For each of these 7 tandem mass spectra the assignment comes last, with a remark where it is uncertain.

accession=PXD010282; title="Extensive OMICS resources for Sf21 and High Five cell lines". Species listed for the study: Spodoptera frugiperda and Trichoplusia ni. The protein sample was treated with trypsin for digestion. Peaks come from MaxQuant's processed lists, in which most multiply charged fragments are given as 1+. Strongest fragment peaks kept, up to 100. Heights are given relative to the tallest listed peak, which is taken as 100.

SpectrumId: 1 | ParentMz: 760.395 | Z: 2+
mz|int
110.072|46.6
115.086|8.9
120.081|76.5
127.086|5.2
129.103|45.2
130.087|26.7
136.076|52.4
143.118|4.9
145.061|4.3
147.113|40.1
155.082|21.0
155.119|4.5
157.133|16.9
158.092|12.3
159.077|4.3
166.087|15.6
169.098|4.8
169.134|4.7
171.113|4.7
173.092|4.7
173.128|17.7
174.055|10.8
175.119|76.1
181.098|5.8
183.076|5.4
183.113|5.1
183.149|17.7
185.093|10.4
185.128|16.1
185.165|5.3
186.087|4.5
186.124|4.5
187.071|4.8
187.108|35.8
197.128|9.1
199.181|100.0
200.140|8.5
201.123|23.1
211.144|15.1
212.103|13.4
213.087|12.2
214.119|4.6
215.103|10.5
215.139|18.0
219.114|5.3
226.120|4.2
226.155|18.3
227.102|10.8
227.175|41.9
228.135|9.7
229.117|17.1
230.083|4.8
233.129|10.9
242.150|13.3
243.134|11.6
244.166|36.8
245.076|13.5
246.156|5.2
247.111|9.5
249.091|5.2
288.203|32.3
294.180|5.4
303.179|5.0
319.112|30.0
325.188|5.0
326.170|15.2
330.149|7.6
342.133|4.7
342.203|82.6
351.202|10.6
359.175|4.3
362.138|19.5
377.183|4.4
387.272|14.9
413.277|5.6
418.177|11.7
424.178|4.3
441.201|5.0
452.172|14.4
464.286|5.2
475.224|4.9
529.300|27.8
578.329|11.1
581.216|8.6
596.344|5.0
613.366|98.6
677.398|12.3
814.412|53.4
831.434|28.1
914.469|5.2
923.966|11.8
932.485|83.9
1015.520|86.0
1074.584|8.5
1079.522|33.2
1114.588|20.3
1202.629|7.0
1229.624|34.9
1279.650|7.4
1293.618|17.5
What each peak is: no ion series assigned
Best hit: no peptide assigned

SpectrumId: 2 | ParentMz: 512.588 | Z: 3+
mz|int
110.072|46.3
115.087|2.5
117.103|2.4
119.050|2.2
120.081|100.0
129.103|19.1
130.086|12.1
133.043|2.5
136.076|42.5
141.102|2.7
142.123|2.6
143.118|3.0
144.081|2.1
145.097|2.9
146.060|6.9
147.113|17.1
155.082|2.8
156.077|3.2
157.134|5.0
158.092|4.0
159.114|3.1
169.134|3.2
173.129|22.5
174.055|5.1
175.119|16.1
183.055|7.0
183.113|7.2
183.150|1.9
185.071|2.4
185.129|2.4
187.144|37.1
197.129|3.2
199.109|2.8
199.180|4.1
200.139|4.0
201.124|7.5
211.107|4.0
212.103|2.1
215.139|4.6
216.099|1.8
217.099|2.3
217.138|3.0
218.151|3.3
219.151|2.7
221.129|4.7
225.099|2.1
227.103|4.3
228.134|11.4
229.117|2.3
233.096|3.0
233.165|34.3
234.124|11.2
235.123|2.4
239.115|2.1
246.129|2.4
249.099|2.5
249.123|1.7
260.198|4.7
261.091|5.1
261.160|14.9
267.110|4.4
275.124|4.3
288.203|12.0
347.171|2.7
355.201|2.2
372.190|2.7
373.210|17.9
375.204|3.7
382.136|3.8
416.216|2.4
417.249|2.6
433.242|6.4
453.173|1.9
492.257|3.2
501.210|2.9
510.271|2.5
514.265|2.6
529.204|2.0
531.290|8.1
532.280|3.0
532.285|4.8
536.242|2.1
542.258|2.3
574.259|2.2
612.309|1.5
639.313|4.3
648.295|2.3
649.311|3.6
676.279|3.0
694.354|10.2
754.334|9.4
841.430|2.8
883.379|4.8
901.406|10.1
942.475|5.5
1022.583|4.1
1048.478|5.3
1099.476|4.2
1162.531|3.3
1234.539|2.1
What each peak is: 110.072 imm H; 120.081 imm F; 129.103 y1-H2O; 130.086 y1-NH3; 147.113 y1; 233.165 a2; 261.160 b2; 355.201 y3-H2O; 373.210 y3; 375.204 internal FLN; 382.136 internal DEH; 492.257 y4-H2O; 510.271 y4; 529.204 internal FDEH; 639.313 y5; 754.334 y6; 901.406 y7; 1048.478 y8; 1162.531 y9
Best hit: IFLNFFDEHPEK, probability 99%
Mods: none

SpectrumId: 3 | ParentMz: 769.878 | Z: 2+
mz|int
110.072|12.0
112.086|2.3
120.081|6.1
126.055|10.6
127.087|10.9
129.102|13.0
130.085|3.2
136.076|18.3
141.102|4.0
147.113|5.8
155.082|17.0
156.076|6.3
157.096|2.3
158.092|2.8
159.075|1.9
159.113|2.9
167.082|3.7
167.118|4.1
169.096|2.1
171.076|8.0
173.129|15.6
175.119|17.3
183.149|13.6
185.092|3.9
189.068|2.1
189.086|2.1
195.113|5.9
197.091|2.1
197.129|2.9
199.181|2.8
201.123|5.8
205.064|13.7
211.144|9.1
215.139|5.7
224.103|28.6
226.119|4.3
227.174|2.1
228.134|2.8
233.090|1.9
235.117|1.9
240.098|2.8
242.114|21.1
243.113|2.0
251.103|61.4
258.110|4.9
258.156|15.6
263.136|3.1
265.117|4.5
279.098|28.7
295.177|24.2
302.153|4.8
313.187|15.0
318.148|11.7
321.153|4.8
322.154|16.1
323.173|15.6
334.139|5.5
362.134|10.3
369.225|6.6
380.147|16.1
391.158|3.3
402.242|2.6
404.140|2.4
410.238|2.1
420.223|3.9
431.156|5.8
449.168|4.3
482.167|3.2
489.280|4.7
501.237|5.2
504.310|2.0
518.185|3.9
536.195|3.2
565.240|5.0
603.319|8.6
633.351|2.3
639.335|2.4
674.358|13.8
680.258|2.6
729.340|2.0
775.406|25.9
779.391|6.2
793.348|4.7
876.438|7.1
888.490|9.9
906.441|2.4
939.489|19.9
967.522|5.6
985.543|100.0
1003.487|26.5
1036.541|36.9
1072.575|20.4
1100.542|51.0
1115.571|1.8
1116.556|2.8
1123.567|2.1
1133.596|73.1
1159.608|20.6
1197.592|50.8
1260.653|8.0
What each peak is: 112.086 imm R-NH3; 136.076 imm Y; 158.092 y1-NH3; 175.119 y1; 251.103 a2; 279.098 b2; 362.134 b3-H2O; 380.147 b3; 402.242 y3; 449.168 b4-H2O; 489.280 y4; 536.195 b5-H2O; 603.319 y5; 674.358 y6; 775.406 y7; 888.490 y8; 985.543 y9; 1072.575 y10; 1159.608 y11; 1260.653 y12
Best hit: DYTSSPLTANSLNR, probability 99%
Mods: none

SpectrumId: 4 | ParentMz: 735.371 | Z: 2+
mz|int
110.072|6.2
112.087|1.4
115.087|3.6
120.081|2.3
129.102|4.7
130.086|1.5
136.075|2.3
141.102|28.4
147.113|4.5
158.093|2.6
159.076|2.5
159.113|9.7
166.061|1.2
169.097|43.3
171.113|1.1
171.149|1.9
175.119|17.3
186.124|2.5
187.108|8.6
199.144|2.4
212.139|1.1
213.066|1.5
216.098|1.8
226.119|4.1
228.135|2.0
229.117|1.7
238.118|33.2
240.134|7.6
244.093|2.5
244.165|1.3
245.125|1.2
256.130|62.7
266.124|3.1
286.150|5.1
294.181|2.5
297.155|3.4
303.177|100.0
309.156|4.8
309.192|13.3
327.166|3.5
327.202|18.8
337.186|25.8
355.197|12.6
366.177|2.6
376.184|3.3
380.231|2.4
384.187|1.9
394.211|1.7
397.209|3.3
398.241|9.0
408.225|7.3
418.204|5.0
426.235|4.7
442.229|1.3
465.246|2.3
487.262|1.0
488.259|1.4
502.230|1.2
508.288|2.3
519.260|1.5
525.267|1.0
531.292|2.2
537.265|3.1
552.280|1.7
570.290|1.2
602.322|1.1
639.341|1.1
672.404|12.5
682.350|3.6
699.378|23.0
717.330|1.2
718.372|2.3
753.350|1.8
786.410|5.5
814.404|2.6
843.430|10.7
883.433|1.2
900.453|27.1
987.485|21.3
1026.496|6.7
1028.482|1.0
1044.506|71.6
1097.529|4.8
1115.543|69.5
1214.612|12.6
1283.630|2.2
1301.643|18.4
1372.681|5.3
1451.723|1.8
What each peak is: no ion series assigned
Best hit: unassigned

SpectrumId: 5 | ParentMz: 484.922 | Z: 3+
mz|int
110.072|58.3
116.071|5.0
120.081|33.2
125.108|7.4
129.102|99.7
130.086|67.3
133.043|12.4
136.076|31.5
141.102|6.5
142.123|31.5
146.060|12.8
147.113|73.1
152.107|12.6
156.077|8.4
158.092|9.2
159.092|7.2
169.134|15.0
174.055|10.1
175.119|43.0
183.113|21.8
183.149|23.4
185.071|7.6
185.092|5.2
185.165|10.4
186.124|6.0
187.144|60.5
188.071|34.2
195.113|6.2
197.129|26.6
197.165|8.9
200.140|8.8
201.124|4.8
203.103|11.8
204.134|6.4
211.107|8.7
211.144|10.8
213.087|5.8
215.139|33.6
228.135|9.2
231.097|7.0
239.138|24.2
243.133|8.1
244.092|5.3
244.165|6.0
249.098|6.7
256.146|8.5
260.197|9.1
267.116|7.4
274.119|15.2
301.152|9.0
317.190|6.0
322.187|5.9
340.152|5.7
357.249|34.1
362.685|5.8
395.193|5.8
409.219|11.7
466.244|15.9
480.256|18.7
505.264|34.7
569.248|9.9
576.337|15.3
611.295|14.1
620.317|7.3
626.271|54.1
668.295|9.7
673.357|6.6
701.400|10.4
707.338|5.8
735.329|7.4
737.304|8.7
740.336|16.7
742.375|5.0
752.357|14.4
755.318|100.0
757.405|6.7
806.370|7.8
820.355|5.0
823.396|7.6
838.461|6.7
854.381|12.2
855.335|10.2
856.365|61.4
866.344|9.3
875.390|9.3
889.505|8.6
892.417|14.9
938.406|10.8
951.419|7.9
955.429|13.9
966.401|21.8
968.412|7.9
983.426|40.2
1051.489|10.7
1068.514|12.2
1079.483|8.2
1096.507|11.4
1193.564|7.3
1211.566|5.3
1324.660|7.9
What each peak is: no ion series assigned
Best hit: not identified

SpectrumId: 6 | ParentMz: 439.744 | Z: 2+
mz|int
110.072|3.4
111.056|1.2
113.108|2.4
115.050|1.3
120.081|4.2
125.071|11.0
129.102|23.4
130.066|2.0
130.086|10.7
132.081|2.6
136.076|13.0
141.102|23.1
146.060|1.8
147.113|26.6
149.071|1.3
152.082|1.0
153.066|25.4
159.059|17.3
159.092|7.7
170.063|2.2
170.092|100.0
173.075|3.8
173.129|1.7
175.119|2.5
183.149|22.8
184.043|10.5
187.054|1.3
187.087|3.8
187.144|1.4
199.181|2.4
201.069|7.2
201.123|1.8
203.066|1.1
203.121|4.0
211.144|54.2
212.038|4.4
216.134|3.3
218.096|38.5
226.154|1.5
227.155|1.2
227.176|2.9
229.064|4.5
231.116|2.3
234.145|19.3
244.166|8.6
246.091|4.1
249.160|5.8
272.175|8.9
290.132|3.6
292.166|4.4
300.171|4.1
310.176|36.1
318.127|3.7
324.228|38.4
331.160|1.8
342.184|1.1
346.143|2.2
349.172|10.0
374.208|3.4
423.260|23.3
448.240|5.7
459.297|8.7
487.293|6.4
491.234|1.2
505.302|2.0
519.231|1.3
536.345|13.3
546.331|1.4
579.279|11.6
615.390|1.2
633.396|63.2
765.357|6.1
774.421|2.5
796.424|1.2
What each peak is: 129.102 y1-H2O; 130.086 y1-NH3; 136.076 imm Y; 147.113 y1; 218.096 a2; 229.064 b2-NH3; 246.091 b2; 292.166 y2-H2O; 310.176 y2; 324.228 internal PLL; 342.184 internal MPL; 374.208 y6-NH3²⁺; 423.260 y3; 487.293 internal PLLY; 536.345 y4; 633.396 y5
Best hit: NMPLLYK, probability 45% or NMPLIYK, probability 45%

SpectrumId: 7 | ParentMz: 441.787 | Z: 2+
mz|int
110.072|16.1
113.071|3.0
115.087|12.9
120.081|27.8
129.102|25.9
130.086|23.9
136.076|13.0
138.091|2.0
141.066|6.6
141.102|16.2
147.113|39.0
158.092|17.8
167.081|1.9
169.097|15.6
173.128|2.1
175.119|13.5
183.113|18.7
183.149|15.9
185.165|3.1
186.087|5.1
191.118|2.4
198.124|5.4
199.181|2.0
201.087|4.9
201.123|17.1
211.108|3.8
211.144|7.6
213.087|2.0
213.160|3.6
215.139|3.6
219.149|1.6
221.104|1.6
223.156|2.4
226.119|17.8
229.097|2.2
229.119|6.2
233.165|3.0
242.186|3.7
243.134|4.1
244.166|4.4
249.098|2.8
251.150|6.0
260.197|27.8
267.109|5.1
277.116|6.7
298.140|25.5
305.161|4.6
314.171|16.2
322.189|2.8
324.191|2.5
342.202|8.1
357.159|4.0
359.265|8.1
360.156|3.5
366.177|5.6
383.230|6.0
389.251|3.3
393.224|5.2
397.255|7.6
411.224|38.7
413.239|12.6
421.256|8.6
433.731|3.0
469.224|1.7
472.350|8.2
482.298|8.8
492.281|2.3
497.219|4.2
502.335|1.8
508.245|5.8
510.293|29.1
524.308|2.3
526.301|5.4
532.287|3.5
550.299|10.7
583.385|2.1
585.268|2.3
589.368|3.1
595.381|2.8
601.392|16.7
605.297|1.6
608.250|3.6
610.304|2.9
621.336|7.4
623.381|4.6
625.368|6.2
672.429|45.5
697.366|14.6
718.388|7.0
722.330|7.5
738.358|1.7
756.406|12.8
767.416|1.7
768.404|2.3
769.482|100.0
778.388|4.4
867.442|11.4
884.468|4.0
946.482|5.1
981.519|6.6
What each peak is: 129.102 y1-H2O; 130.086 y1-NH3; 147.113 y1; 183.149 a2; 211.144 b2; 242.186 y2-H2O; 260.197 y2; 298.140 internal PAE; 314.171 internal AEL; 324.191 internal ELV-H2O; 342.202 internal ELV; 359.265 y3; 383.230 a4; 411.224 b4; 413.239 internal AELV; 472.350 y4; 510.293 internal PAELV; 524.308 b5; 583.385 y5-H2O; 595.381 a6; 601.392 y5; 623.381 b6; 672.429 y6; 769.482 y7
Best hit: LPAELVIK, probability 98%
Mods: none